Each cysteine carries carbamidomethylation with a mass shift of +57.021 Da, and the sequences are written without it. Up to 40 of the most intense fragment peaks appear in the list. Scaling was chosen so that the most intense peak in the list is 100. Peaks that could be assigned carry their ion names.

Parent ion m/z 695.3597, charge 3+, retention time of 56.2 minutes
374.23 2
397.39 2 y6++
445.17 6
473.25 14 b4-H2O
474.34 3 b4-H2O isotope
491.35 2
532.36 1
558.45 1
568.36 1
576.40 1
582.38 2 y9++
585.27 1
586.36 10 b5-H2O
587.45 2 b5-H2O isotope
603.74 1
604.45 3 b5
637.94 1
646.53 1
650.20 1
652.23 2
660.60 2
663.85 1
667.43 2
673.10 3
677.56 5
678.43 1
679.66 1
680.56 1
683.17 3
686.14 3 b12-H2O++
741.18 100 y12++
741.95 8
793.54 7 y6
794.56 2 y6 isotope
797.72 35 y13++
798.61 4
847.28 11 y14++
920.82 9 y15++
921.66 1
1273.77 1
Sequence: EDFVLPGYRDVPQLIWH (almost certain, 99%)
Modified residues: none
Precursor mass error: +2.2 ppm
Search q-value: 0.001
Species: Bacillus subtilis
Precursor neutral mass: 2083.057 Da
Cleavage: one end was not made by the enzyme
Residues whose order the peaks leave open: E1-D2, P6-Y8, R9-V11, P12-H17

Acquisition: Origin (species): Bacillus subtilis subsp. subtilis str. 168. Sample conditions: strain: 168 trp+; material: cells (intracellular proteins); extract: Lys-C digest; method: LTQ Orbitrap Elite, CID. Fragmentation type: CID. Expect fragment mass errors of up to 0.5 m/z.